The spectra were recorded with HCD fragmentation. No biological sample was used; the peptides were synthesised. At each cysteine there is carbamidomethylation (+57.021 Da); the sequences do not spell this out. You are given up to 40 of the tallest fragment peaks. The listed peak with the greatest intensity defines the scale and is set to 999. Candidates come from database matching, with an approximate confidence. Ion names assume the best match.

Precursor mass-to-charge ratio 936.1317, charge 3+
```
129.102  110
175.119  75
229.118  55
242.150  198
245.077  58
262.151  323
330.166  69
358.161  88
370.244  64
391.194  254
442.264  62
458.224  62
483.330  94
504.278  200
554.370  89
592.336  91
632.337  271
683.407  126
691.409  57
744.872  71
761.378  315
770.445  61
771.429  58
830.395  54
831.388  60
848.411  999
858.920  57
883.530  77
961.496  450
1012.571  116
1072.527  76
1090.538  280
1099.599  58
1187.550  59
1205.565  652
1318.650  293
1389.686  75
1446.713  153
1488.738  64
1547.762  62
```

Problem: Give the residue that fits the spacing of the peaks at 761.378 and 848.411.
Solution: Spacing 87.033 -> serine (S), residue mass 87.032.

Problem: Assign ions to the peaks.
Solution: y7+ (848.411) | y10+ (1205.565) | y8+ (961.496) | y2+ (262.151) | y6+ (761.378) | y11+ (1318.650) | y9+ (1090.538) | y5+ (632.337) | y3+ (391.194) | y4+ (504.278) | b2+ (242.150) | y13+ (1446.713) | b6+ (683.407) | b9+ (1012.571) | b4+ (483.330) | b5+ (554.370) | int. LDE (358.161) | b8+ (883.530) | y9-H2O+ (1072.527) | y1+ (175.119) | y12+ (1389.686) | b14++ (744.872) | int. ESL (330.166) | b14+ (1488.738) | b3+ (370.244) | y14+ (1547.762) | b8++ (442.264) | int. LSEQ (458.224) | b7+ (770.445) | y7-NH3+ (831.388) | y10-H2O+ (1187.550) | b10+ (1099.599) | int. DE (245.077) | int. LD (229.118) | y7-H2O+ (830.395)

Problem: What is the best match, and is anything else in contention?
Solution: {"IQKLAESLESCTGALDELSEQLESR": 0.99}

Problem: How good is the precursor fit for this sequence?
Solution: The theoretical value, m/z 936.1307, yields a relative error of +1.1 ppm.

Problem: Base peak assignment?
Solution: m/z 848.411 = y7+; the last 7 residues (SEQLESR), charge 1+.

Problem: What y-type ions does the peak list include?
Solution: y1, y2, y3, y4, y5, y6, y7, y8, y9, y10, y11, y12, y13 and y14.